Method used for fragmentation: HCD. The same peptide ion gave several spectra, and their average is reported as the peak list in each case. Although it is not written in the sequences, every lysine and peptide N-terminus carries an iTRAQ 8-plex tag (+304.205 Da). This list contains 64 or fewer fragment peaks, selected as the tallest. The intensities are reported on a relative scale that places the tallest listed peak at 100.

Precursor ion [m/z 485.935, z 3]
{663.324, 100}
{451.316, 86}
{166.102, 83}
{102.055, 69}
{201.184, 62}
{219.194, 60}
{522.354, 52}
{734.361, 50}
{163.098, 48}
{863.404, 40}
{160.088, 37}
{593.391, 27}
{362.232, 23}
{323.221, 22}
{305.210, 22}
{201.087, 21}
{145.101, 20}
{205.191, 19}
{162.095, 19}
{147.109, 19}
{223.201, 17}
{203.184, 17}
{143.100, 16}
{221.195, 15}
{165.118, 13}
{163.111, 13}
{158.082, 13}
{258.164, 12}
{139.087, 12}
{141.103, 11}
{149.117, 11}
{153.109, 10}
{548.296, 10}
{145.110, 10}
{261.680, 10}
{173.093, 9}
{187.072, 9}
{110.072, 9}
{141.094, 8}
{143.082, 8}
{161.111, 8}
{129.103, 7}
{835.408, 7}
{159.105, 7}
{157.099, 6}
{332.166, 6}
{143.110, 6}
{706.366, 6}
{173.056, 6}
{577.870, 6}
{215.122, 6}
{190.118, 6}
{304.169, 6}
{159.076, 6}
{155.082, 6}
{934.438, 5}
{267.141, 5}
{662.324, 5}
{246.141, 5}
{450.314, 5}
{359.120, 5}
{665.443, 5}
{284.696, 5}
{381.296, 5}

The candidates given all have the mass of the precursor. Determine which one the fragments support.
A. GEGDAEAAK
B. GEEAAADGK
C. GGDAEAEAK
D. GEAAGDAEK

A; GEGDAEAAK. How many b and y ions does each candidate match? 10 for A, 2 for B, 6 for C and 2 for D.

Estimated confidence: high, 99%
Fragment annotation: 663.324 -> b(4), 451.316 -> y(1), 102.055 -> imm E, 522.354 -> y(2), 734.361 -> b(5), 863.404 -> b(6), 593.391 -> y(3), 362.232 -> b(1), 305.210 -> tag ion, 548.296 -> b(3), 261.680 -> y(2) 2+, 835.408 -> a(6), 706.366 -> a(5), 934.438 -> b(7)